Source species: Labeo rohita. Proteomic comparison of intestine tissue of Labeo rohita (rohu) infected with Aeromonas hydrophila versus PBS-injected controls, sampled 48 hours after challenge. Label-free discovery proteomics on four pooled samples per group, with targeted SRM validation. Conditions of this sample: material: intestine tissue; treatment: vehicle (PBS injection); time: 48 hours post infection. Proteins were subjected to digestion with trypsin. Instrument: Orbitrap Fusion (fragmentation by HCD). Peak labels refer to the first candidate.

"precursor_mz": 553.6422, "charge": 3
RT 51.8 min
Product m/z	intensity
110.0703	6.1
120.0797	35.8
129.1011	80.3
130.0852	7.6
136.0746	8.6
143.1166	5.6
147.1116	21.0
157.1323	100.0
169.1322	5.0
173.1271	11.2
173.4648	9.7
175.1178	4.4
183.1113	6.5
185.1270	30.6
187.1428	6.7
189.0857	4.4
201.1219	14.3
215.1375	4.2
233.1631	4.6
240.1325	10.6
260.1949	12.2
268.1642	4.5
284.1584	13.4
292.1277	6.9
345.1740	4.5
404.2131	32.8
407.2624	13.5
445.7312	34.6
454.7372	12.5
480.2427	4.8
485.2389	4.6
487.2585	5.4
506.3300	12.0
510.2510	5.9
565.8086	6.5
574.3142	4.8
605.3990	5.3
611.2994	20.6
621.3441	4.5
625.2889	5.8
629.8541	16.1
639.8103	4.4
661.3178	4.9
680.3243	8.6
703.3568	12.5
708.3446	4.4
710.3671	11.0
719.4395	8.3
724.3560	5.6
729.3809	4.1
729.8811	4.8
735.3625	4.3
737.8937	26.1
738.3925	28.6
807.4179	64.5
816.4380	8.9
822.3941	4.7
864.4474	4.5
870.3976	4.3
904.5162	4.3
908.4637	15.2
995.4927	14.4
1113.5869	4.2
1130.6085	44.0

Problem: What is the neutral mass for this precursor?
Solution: 1657.905 Da [(m/z − 1.00728) × 3].

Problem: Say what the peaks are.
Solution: 147.1116 y1; 260.1949 y2; 407.2624 y3; 506.3300 y4; 605.3990 y5; 719.4395 y6; 904.5162 y8; 1130.6085 y10; 565.8086 y10^2; 629.8541 y11^2; 737.8937 y13^2; 185.1270 b2; 129.1011 y1-H2O; 130.0852 y1-NH3; 1113.5869 y10-NH3; 621.3441 y11-NH3^2; 729.3809 y13-NH3^2; 157.1323 a2; 345.1740 int. SEK; 625.2889 int. PENANV; 120.0797 imm(F); 729.8811 y13-NH3^2+i; 738.3925 y13^2+i

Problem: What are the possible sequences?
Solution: ALSEKPENANVVFLK, high

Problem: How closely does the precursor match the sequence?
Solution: We calculate m/z 553.6419, so the error is +0.5 ppm.

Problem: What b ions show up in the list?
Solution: b2.